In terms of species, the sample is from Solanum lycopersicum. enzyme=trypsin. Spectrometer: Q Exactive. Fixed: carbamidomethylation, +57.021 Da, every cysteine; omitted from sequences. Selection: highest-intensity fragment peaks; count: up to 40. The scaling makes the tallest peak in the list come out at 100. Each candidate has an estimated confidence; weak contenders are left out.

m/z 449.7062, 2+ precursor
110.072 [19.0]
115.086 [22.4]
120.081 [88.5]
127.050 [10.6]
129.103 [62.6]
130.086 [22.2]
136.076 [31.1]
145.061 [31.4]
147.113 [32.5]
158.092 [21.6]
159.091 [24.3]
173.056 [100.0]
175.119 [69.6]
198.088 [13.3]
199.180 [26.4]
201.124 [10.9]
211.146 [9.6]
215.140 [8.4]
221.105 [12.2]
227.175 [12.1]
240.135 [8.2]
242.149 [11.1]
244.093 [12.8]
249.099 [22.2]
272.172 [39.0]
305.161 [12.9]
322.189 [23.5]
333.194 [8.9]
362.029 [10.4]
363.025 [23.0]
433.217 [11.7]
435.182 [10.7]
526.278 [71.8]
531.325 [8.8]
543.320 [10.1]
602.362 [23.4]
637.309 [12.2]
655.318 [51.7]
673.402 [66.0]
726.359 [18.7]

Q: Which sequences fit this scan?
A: DGAEGFFR (secure)

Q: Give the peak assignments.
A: 120.081 = imm(F); 145.061 = a2; 158.092 = y1-NH3; 173.056 = b2; 175.119 = y1; 244.093 = b3; 305.161 = y2-NH3; 322.189 = y2; 526.278 = y4; 637.309 = y5-H2O; 655.318 = y5; 726.359 = y6

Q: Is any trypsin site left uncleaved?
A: There are none.

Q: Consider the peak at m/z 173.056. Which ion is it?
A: m/z 173.056 is assigned as b2, that is, the first 2 residues (DG), charge 1+.

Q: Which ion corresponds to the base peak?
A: m/z 173.056 is labelled b2, which refers to the first 2 residues (DG), charge 1+.

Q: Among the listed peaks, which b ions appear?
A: b2 and b3.